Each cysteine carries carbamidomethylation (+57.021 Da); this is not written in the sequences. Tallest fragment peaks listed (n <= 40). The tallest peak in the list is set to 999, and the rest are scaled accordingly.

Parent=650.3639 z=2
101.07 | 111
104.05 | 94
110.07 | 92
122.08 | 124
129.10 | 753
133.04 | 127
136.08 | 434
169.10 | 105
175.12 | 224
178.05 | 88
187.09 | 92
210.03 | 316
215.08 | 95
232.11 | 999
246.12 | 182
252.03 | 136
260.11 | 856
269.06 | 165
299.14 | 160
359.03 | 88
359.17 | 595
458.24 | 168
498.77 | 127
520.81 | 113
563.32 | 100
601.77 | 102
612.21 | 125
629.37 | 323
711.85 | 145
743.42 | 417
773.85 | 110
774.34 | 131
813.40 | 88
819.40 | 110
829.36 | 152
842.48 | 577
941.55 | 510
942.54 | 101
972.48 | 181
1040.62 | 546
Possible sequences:
* CVVVVNPQTKR | very high, 99%
Molecular formula: C55H98N18O16S
Calculated monoisotopic mass: 1298.7129 Da
Share of listed intensity explained: 56%
Backbone bonds with an ion: 6 of 10
Taxon: Homo sapiens
Neutral mass: 1298.713 Da
Termini: one end was not made by the enzyme
Residues whose order the peaks leave open: C1-V2, P7-K10
Assignments:
101.07 | 111 Q immonium
104.05 | 94 n/a
110.07 | 92 n/a
122.08 | 124 n/a
129.10 | 753 n/a
133.04 | 127 a_1
136.08 | 434 n/a
169.10 | 105 n/a
175.12 | 224 y_1
178.05 | 88 n/a
187.09 | 92 n/a
210.03 | 316 n/a
215.08 | 95 n/a
232.11 | 999 a_2
246.12 | 182 n/a
252.03 | 136 n/a
260.11 | 856 b_2
269.06 | 165 n/a
299.14 | 160 n/a
359.03 | 88 n/a
359.17 | 595 b_3
458.24 | 168 b_4
498.77 | 127 n/a
520.81 | 113 y_9^2+
563.32 | 100 n/a
601.77 | 102 n/a
612.21 | 125 n/a
629.37 | 323 y_5
711.85 | 145 n/a
743.42 | 417 y_6
773.85 | 110 n/a
774.34 | 131 n/a
813.40 | 88 n/a
819.40 | 110 n/a
829.36 | 152 n/a
842.48 | 577 y_7
941.55 | 510 y_8
942.54 | 101 n/a
972.48 | 181 n/a
1040.62 | 546 y_9

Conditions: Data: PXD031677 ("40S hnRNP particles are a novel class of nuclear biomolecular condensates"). Taxonomy: Homo sapiens. Digestion protease: trypsin.